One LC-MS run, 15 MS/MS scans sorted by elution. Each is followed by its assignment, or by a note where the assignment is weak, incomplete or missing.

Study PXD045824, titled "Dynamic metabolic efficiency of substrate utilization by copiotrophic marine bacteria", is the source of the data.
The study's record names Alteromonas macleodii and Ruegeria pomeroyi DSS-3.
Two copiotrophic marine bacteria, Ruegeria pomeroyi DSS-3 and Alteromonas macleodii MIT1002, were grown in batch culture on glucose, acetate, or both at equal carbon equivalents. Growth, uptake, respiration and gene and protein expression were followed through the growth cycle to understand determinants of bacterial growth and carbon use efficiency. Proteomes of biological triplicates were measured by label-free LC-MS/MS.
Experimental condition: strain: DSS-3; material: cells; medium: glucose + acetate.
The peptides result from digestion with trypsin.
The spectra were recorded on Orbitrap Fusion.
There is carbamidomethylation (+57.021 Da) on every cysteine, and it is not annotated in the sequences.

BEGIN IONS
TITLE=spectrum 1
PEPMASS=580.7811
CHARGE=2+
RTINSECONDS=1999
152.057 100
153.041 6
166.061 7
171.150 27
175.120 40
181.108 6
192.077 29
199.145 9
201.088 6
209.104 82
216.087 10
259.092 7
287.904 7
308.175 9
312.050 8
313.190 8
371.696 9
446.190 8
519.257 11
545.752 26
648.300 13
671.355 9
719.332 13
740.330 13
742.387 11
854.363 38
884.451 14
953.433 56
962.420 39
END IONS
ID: VVNEAQ[+0.9840]GEASR
Confidence: 98%
Alternatives: none
Interpreted peaks: y1 (175.12), y9 (962.42), a2 (171.15), y7 (719.33), y6 (648.30), y5 (519.26), b2 (199.15), b3 (313.19)

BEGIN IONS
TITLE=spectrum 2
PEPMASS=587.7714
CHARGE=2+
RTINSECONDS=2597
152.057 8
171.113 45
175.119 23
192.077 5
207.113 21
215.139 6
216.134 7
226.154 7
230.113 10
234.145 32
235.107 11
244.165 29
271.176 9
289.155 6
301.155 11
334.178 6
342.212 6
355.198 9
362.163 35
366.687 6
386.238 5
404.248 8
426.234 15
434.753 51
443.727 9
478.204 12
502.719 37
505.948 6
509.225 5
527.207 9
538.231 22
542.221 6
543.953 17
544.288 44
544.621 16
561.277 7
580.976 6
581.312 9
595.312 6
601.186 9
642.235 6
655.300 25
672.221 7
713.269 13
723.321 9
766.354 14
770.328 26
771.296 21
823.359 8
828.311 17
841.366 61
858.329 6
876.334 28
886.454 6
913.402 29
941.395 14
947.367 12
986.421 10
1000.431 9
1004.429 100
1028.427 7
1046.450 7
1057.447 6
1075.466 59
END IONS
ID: VAYADNDGISK plus a sodium ion in place of a proton (+21.982 Da), site not determined
Confidence: 90%
Alternatives: none
Interpreted peaks: y9 (1004.43), y8 (841.37), y10 (1075.47), b2 (171.11), y9++ (502.72), y2 (234.15), a9 (913.40), y7 (770.33), y6 (655.30), y10++ (538.23), internal AY-CO (207.11), b7 (771.30), b8 (828.31), b9 (941.40), internal AY (235.11), y9-H2O (986.42), a10 (1000.43), y4 (404.25), y8-H2O (823.36), b10 (1028.43), y2-H2O (216.13), b3 (334.18), y10-H2O (1057.45), y4-H2O (386.24)

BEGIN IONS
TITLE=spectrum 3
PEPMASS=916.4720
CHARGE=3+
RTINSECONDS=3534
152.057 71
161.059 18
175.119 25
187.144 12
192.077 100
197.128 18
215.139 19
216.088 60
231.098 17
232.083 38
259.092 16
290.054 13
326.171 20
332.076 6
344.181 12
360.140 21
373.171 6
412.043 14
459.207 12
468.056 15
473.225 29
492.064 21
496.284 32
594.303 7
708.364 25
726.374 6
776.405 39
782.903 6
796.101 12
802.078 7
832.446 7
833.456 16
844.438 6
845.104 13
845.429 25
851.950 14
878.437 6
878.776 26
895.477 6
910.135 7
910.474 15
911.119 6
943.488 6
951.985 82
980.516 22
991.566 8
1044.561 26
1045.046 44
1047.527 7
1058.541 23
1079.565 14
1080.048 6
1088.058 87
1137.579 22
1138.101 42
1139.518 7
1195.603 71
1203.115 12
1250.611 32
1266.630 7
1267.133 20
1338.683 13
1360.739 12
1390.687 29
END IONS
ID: LTEEVSGKPLERPDHPEQTVEVTR via the M+1 peak
Confidence: 90%
Alternatives: none
Interpreted peaks: y19++ (1088.06), y16++ (951.99), y10 (1195.60), b14++ (776.41), internal PLER (496.28), b4 (473.23), y23+++ isotope (878.78), y1 (175.12), internal PLERPD (708.36), y9 (1058.54), y20++ (1137.58), internal TEE (360.14), b3-H2O (326.17), y22++ isotope (1267.13), b2 (215.14), b2-H2O (197.13), internal TE (231.10), internal EE (259.09), y7 isotope (833.46), p-NH3+++ (910.47), internal TEEV (459.21), a2 (187.14), b3 (344.18), y22++ (1266.63), p-H2O+++ (910.14), y7 (832.45), y8-H2O (943.49), y23+++ (878.44), b8 (844.44), internal EVSG (373.17)

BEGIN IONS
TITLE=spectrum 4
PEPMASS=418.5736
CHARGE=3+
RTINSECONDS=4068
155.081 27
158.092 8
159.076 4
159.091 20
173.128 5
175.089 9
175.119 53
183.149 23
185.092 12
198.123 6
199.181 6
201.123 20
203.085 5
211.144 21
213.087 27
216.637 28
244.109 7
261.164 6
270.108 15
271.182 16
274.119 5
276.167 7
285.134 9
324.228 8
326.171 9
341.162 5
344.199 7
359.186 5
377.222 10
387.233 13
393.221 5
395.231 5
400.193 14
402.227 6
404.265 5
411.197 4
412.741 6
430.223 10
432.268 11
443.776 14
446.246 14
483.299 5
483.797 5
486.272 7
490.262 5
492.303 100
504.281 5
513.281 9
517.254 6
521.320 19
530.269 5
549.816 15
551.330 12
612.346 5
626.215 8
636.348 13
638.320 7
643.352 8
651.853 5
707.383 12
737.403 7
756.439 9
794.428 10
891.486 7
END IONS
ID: GPDPLLLDTRR via the M+1 peak
Confidence: 99%
Alternatives: none
Interpreted peaks: y8++ (492.30), y1 (175.12), y3++ (216.64), b2 (155.08), internal PD (213.09), internal PL-CO (183.15), internal PL (211.14), b3 (270.11), y9++ (549.82), y7++ (443.78), y6++ (387.23), internal PD-CO (185.09), y3 (432.27), internal DPL (326.17), y6-NH3 (756.44), internal PLL (324.23), y5-NH3 (643.35), y1-NH3 (158.09), y8-H2O++ isotope (483.80), y8-H2O++ (483.30), y4-NH3 (530.27)

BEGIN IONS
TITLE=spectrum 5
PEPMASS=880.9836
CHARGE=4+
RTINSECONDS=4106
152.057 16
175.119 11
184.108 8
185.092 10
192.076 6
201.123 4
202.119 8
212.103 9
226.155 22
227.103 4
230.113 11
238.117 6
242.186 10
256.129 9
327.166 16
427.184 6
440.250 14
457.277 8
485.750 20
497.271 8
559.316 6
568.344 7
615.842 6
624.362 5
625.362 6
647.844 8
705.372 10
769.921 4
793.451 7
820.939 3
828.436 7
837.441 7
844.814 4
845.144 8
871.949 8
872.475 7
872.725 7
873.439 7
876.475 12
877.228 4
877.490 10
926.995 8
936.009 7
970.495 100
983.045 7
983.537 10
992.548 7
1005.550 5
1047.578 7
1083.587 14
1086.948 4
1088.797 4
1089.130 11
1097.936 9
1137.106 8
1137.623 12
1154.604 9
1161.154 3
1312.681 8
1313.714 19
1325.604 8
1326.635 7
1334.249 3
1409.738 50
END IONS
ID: QTPKAEAKPAPKPEAEPVLKPSAALPGQEELAAR via the M+1 peak
Confidence: 90%
Alternatives: none
Interpreted peaks: y9 (970.50), y14 (1409.74), internal PK (226.16), y9++ (485.75), b3 (327.17), y10 (1083.59), internal PSAAL (440.25), p-NH3++++ (876.48), y1 (175.12), b2 (230.11), b19-NH3++ (983.54), internal LK (242.19), y14++ (705.37), internal PS (185.09), internal PSA (256.13), b2-H2O (212.10), y11 (1154.60), y22++ (1137.11), y13-H2O++ (647.84), b18-NH3++ (927.00), internal PKAEA (497.27), a2 (202.12), y13 (1312.68), b20-NH3++ (1047.58), b16++ (837.44), b16-H2O++ (828.44), b19-H2O++ (983.05), y8 (873.44), internal PKAEAK (625.36), internal PEAE (427.18), internal PSA-H2O (238.12), y5 (559.32), b12-NH3++ (615.84), b12++ (624.36), internal PE (227.10)

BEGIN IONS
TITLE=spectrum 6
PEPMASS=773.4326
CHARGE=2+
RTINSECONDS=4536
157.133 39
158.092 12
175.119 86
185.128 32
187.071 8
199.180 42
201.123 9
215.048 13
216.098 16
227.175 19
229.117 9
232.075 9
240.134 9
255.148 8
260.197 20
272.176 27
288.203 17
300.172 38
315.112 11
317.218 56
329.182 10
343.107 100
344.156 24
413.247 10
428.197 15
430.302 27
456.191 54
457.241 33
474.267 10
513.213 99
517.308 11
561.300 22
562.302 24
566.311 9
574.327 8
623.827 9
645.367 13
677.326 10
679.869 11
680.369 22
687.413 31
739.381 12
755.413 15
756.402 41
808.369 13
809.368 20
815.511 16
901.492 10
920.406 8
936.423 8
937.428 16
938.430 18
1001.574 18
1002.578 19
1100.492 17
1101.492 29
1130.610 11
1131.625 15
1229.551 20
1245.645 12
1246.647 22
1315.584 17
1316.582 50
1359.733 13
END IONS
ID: AILDEGEKGLTLQR via the M+3 peak
Confidence: 99%
Alternatives: none
Interpreted peaks: y1 (175.12), a2 (157.13), b2 (185.13), y6 (687.41), y12++ isotope (680.37), y11 isotope (1246.65), y9 isotope (1002.58), y9 (1001.57), y7 (815.51), y11 (1245.65), y1-NH3 (158.09), y10 (1130.61), y12++ (679.87), y4 (517.31)

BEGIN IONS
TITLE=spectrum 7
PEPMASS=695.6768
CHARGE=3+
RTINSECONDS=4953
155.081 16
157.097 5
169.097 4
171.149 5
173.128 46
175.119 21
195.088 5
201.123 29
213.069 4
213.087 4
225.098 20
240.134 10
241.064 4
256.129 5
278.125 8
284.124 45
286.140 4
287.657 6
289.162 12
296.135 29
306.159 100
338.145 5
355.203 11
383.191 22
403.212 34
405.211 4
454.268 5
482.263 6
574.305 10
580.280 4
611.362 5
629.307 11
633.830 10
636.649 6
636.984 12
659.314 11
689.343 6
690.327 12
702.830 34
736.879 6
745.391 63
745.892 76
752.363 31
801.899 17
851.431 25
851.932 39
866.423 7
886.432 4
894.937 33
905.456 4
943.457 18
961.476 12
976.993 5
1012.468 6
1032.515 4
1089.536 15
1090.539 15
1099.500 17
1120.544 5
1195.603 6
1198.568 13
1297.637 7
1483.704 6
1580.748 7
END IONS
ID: TGHSPDPAALTAYLDRENR via the M+1 peak
Confidence: 90%
Alternatives: none
Interpreted peaks: y13++ isotope (745.89), y13++ (745.39), internal DPA (284.12), y15++ isotope (851.93), b3 (296.14), y15++ (851.43), y1 (175.12), y2 (289.16), y4 (574.31), internal PAA (240.13), b3-H2O (278.13), y13-NH3++ (736.88), y4++ (287.66), internal PAALT (454.27), y9-NH3 (1120.54), y16-NH3++ (886.43)

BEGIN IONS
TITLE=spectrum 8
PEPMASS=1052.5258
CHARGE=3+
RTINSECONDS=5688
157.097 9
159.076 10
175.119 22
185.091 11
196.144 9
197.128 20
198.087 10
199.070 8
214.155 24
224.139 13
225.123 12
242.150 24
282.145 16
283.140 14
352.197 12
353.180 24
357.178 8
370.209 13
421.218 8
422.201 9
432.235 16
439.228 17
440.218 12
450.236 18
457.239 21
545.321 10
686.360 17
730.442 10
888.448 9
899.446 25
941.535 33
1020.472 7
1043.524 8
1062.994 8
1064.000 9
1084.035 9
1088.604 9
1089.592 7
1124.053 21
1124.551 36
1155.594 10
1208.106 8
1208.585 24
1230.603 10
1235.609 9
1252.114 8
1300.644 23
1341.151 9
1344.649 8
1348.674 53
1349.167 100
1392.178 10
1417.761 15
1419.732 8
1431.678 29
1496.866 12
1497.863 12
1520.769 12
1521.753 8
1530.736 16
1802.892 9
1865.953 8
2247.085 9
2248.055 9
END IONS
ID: QLQSPPSPAPGQYSALVSNCEPNGKLWAR via the M+3 peak
Confidence: 85%
Alternatives: QLQSPPSPAPGQ[+0.9840]YSALVSNCEPNGKLWAR via the M+2 peak [15%]
Interpreted peaks (best match): y25++ isotope (1349.17), y25++ (1348.67), y20++ isotope (1124.55), y8 (941.54), y12 (1431.68), b2 (242.15), b3-NH3 (353.18), a2 (214.16), y1 (175.12), y20++ (1124.05), b4 (457.24), internal PPSPA (450.24), b4-H2O (439.23), y13 (1530.74), internal SPP (282.15), y3 (432.24), internal PGQ (283.14), b3 (370.21), b2-H2O (224.14), b4-NH3 (440.22), b3-H2O (352.20), b2-NH3 (225.12), internal SP (185.09), y6 (730.44), y10 (1230.60), internal SA (159.08), y4 (545.32), y26++ (1392.18), b9-H2O (888.45), y20 (2247.09), internal SP-CO (157.10), b11-NH3 (1043.52), y11 (1344.65), y22++ (1208.11)

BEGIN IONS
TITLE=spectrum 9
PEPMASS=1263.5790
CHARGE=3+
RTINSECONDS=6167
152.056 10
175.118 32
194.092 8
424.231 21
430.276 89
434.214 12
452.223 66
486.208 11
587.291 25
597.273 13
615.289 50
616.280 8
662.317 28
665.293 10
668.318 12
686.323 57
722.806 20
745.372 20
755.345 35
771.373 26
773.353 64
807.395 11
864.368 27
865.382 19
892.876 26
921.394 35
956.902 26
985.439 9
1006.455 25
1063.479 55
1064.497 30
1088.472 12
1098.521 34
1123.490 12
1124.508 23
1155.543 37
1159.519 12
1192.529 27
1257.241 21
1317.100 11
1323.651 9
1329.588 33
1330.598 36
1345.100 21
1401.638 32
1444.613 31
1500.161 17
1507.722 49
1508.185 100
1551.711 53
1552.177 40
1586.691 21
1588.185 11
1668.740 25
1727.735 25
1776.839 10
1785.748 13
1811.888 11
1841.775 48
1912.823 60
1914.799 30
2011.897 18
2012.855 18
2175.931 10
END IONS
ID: TVGGHYASPDLGPAFAAYVAGGPADDHEGTCEADAIAR via the M+2 peak
Confidence: 99%
Alternatives: none
Interpreted peaks: y4 (430.28), b5 (452.22), b8 (773.35), y19 (1912.82), b7 (686.32), y10 (1063.48), b6 (615.29), y18 (1841.78), b12 (1155.54), y12 isotope (1330.60), y18++ (921.39), b8-H2O (755.35), b11 (1098.52), y12 (1329.59), y1 (175.12), y28++ (1401.64), y13 (1444.61), b14++ (662.32), y16++ (864.37), y11 (1192.53), y19++ (956.90), b16++ (771.37), y17++ (892.88), a6 (587.29), y16 (1727.74), y9 (1006.46), p-NH3+++ (1257.24), y27++ (1345.10), a5 (424.23), y32++ (1586.69), y7 (745.37), y13++ (722.81), y20 (2011.90), b6-H2O (597.27), y22++ (1123.49), b7-H2O (668.32), b5-H2O (434.21), y12++ (665.29), b14 (1323.65), b10 (985.44)

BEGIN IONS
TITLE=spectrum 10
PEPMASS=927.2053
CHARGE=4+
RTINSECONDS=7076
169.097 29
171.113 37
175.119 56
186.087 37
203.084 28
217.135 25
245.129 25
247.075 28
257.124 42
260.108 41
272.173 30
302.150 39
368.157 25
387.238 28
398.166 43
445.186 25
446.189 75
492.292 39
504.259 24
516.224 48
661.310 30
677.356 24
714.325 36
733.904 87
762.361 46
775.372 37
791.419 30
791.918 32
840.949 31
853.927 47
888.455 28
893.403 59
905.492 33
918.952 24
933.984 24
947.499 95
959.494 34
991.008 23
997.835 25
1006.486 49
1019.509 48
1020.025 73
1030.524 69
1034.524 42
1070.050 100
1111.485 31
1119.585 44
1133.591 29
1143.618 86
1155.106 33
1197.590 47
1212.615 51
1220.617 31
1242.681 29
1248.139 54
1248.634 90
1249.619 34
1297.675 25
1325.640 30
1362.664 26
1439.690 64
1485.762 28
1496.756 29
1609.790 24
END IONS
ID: MQGQAPTPDGQVADAVTGNWVDIHAPAWSRPYLR via the M+1 peak
Confidence: 98%
Alternatives: none
Interpreted peaks: y18++ (1070.05), y22++ isotope (1248.63), y12++ (733.90), y1 (175.12), y22++ (1248.14), y21++ (1212.62), b5 (516.22), y19++ (1119.59), internal PDGQ (398.17), internal GQA (257.12), b2 (260.11), b7 (714.33), y20++ (1155.11), y13++ isotope (791.92), y14++ (840.95), b11 (1111.49), y13++ (791.42), b4 (445.19), y27+++ (997.84), y23++ (1297.68), internal SRPY (504.26), y11++ (677.36), y15++ (933.98), y16++ (991.01)

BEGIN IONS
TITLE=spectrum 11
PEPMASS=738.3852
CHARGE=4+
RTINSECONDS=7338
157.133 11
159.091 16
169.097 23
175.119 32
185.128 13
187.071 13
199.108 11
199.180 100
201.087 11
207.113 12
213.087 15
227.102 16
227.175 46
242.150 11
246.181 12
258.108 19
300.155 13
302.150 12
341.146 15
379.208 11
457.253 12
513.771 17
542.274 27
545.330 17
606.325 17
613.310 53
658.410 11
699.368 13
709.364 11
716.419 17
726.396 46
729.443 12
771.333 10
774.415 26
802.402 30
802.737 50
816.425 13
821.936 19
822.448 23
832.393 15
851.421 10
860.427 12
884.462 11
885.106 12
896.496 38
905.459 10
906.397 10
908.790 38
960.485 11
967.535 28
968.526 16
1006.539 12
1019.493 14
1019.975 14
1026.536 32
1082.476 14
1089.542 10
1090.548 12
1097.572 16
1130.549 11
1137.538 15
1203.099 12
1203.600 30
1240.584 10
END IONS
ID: IIATFPENLTADQRQSDDLAALGELVK and a sodium ion in place of a proton (+21.982 Da), position not fixed by the fragments
Confidence: 40%
Alternatives: something unlisted [60%]
Interpreted peaks: a2 (199.18), y22+++ isotope (802.74), b2 (227.18), y25+++ (908.79), b22++ (1203.60), y22+++ (802.40), y15++ (821.94), y5 (545.33), b18++ (1019.49), internal DLA (300.16), y2 (246.18), y22++ (1203.10), y7 (729.44), y24+++ (885.11), y6 (658.41), internal ALG (242.15), y23+++ (851.42)

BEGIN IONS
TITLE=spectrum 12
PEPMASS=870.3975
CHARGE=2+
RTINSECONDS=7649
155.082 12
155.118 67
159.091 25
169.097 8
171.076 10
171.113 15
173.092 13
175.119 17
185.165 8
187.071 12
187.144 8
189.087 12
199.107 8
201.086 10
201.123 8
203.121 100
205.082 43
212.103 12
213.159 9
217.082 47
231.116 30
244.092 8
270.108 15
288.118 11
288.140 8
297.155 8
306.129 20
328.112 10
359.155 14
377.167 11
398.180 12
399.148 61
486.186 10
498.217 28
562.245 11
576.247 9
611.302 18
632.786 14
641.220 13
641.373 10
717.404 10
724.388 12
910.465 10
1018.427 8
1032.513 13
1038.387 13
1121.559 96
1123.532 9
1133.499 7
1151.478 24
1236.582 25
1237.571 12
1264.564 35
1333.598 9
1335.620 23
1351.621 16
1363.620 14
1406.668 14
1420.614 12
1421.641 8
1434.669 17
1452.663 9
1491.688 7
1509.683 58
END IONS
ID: VMGTDDPNWLLVATDA + a sodium ion in place of a proton (+21.982 Da) (site open)
Confidence: 90%
Alternatives: none
Interpreted peaks: a2 (203.12), y14 (1509.68), internal TD (217.08), y2 (205.08), b11 (1264.56), b2 (231.12), y11 (1236.58), W immonium (159.09), b10 (1151.48), y3 (306.13), b13 (1434.67), y12 (1351.62), internal VA (171.11), a13 (1406.67), b12 (1363.62), y4-H2O (359.16), internal AT (173.09), b9 (1038.39), b6 (641.22), internal PNW (398.18), y2-H2O (187.07), internal TD-CO (189.09), internal PN (212.10), internal AT-H2O (155.08), y3-H2O (288.12), y4 (377.17), y12-H2O (1333.60), y13 (1452.66), internal LV (213.16), internal LV-CO (185.17), b3 (288.14)

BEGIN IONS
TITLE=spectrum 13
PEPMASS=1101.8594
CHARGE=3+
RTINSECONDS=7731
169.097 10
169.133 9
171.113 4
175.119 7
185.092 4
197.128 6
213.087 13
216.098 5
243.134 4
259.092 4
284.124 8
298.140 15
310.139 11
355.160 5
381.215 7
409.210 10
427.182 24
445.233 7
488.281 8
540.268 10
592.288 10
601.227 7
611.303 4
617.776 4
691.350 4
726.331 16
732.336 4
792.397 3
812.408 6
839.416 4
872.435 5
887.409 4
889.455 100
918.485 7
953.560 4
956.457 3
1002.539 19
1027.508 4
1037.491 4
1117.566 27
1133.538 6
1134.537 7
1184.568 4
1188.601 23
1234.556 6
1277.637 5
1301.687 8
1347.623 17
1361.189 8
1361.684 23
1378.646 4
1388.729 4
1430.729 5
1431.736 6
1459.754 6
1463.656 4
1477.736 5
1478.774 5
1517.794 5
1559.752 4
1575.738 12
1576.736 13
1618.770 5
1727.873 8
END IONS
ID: IDPGEAMDKNLYDLPAEELADIPTVCGSLR via the M+1 peak
Confidence: 55%
Alternatives: IDPGEAMDKN[+0.9840]LYDLPAEELADIPTVCGSLR [10%]; something unlisted [35%]
Interpreted peaks (best match): y8 (889.46), y10 (1117.57), internal PAEE (427.18), y11 (1188.60), y9 (1002.54), b12 (1347.62), internal PAE (298.14), internal DP (213.09), b14 isotope (1576.74), b14 (1575.74), internal PA (169.10), y5 (592.29), internal PAEEL (540.27), y12 (1301.69), y16 (1727.87), internal PGE (284.12), y1 (175.12), internal PGEAMD (601.23), y8++ (445.23), y13 isotope (1431.74), internal PGEA (355.16), y13 (1430.73), y8-NH3 (872.44), internal EE (259.09), internal PAEELA (611.30), b11 (1184.57), internal EL (243.13), y6 (691.35), internal DP-CO (185.09), y7 (792.40)

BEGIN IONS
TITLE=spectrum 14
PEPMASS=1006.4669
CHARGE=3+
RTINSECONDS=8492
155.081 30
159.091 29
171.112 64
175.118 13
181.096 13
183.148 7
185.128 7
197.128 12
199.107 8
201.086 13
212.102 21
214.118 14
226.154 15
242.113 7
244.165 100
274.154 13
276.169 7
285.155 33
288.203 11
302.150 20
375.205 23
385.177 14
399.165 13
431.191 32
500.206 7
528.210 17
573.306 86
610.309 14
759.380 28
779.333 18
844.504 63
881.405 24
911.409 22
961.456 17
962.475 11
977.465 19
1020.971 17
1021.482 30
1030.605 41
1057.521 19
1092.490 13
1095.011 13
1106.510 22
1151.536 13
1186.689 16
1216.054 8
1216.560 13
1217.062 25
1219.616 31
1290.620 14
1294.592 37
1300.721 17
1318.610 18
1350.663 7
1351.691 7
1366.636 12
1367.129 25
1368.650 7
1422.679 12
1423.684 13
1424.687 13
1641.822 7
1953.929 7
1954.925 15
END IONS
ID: AVNPGFENFSPSEAFKGFEAMWPTMPK via the M+1 peak
Confidence: 55%
Alternatives: AVN[+0.9840]PGFENFSPSEAFKGFEAMWPTMPK [10%]; AVNPGFEN[+0.9840]FSPSEAFKGFEAMWPTMPK [5%]; something unlisted [30%]
Interpreted peaks (best match): y2 (244.17), y5 (573.31), b2 (171.11), y11 (1294.59), b3 (285.16), internal PGFE (431.19), internal PG (155.08), W immonium (159.09), y6 (759.38), y24++ isotope (1367.13), y21++ 2nd isotope (1217.06), b17-H2O++ (881.41), y3 (375.21), internal NP (212.10), internal PGF (302.15), y17++ (977.47), y18++ (1020.97), y8 (961.46), y2-H2O (226.15), y17 isotope (1954.93), internal VN (214.12), internal PT-H2O (181.10), y12 2nd isotope (1424.69), y21++ isotope (1216.56), internal EA (201.09), y12 isotope (1423.68), y20++ (1151.54), y12 (1422.68), y24++ (1366.64), internal PT (199.11), y21++ (1216.05), internal FK (276.17), y17 (1953.93)

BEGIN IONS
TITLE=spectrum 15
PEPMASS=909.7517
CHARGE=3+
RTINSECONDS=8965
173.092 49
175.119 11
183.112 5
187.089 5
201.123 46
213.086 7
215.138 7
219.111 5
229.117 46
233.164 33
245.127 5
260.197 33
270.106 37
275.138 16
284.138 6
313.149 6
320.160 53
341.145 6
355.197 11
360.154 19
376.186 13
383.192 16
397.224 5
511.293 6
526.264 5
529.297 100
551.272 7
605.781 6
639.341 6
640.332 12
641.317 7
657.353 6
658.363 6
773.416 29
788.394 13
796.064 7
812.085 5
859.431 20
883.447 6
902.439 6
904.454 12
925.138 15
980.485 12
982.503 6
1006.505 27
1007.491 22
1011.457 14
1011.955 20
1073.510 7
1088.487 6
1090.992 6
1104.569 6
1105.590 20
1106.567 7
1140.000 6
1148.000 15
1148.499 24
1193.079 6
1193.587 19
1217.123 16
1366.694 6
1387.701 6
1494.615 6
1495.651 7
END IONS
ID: TAFIDGTPFDFMEQVFAMQPGDLK + a sodium ion in place of a proton (+21.982 Da) (site open)
Confidence: 90%
Alternatives: none
Interpreted peaks: y5 (529.30), b3 (320.16), b2 (173.09), internal PGD (270.11), y2 (260.20), y9 (1006.51), y20++ isotope (1148.50), y8 (859.43), y17++ isotope (1011.96), internal PGDL (383.19), y20++ (1148.00), y17++ (1011.46), y7 (788.39), internal FID (376.19), y6-NH3 (640.33), b13 (1494.62), y6 (657.35), y6-H2O (639.34), y5-H2O (511.29)